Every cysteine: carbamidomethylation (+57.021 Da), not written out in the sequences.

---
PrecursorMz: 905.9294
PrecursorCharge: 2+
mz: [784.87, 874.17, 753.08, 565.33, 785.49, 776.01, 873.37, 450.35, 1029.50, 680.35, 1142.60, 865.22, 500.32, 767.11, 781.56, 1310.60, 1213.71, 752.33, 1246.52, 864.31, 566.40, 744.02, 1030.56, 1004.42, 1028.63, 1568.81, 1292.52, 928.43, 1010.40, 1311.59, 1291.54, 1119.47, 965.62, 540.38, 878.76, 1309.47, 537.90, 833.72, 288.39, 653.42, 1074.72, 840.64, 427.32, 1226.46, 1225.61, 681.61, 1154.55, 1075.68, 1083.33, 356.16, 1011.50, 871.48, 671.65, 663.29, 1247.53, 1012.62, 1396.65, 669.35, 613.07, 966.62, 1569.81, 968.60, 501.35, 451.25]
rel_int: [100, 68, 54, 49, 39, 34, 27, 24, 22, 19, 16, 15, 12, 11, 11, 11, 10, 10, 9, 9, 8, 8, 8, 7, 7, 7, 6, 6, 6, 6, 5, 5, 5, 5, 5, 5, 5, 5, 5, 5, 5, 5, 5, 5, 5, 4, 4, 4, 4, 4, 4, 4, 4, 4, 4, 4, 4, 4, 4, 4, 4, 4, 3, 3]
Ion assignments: 450.35 is y3 +KFR, 565.33 is y4 +D, 680.35 is y5 +N[Deamidated], 781.56 is y6 +T, 928.43 is y7 +M[Oxidation], 1029.50 is y8 +T, 1142.60 is y9 +L, 1213.71 is y10 +A, 1568.81 is y13 +PEE, 784.87 is y13^2, 669.35 is b6, 1030.56 is b9 +LTM[Oxidation], 1246.52 is b11 +TN[Deamidated], 776.01 is y13-H2O^2, 566.40 is y4+i, 1247.53 is b11+i, 1569.81 is y13+i
Match: IEPEEALTM[Oxidation]TN[Deamidated]DKFR
Chance of being right: 99%
Mods: oxidation on M9 and deamidation on N11 | Mass error: -0.7 ppm | Cleavages seen: 9 of 14 | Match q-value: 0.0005 | Protein match: Uncharacterized protein YabN (yabN, P37556) | Position in protein: 436-450 | Protein's organism: Bacillus subtilis | Observed mass: 1809.844 Da | Residues the ladder does not order: I1-E2, P3-E5, K13-R15

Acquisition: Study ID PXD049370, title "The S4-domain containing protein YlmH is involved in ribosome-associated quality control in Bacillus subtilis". Sampled organism(s): Bacillus subtilis subsp. subtilis str. 168. The study looks for new ribosome rescue factors in Bacillus subtilis and identifies YlmH as a ribosome-associated quality control factor. Proteomics of anti-FLAG pull-downs (YlmH-FLAG, other tagged proteins and an untagged control) confirmed that YlmH co-purifies with 50S ribosomal subunit proteins. Sample details: strain: 168; material: cells; medium: LB; extract: anti-FLAG affinity pull-down, in-gel tryptic digest. Proteolysis was carried out with trypsin. Data were collected on Q Exactive Plus. Fragments were measured at unit resolution, so match them within 0.5 m/z.